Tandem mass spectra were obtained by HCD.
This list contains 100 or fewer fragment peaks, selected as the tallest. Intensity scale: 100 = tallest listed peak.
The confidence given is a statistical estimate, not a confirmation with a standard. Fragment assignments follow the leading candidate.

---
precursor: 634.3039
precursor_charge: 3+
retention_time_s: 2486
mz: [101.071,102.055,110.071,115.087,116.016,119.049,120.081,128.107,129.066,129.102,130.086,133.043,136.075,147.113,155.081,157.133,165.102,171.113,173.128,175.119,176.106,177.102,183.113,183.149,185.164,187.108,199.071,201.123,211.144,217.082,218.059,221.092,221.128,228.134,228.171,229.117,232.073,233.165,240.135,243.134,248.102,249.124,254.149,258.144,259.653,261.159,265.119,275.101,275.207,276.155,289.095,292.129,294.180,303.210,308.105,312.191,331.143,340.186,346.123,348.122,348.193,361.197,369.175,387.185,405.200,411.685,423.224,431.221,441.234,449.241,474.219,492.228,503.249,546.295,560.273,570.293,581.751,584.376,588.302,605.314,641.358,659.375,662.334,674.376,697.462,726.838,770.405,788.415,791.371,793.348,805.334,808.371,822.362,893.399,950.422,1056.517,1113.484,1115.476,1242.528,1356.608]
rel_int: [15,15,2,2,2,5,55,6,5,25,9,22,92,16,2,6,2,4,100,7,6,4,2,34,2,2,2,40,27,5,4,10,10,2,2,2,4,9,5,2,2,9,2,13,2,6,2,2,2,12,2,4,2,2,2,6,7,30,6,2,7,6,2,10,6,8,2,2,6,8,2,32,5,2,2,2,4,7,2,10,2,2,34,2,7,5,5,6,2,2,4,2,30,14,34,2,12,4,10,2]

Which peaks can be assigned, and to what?
101.071  GA-CO internal
102.055  imm(E)
120.081  imm(F)
129.066  GA internal
129.102  y1-H2O
130.086  y1-NH3
133.043  imm(C(cam))
136.075  imm(Y)
147.113  y1
171.113  GL internal
173.128  a2
183.113  b2-H2O
183.149  PL-CO internal
199.071  SE-H2O internal
201.123  b2
211.144  PL internal
217.082  SE internal
218.059  C(cam)G internal
221.092  YG internal
221.128  FT-CO internal
232.073  AC(cam) internal
243.134  LE internal
249.124  FT internal
258.144  y2-H2O
276.155  y2
289.095  GAC(cam) internal
292.129  YGA internal
294.180  TPL-H2O internal
312.191  TPL internal
331.143  C(cam)GL internal
340.186  PLE internal
346.123  SEE internal
348.193  b3
387.185  y3-H2O
405.200  y3
411.685  y7(2+)
441.234  TPLE internal
449.241  b4
474.219  y4-H2O
492.228  y4
503.249  PLEY internal
546.295  b5
560.273  PLEYG internal
605.314  y5
641.358  b6-H2O
659.375  b6
662.334  y6
726.838  y13(2+)
770.405  b7-H2O
788.415  b7
805.334  y7-NH3
822.362  y7
893.399  y8
950.422  y9
1113.484  y10
1242.528  y11

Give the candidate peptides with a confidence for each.
TVFTPLEYGAC(cam)GLSEEK (99%)

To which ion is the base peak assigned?
m/z 173.128: a2, the first 2 residues (TV), charge 1+, minus CO.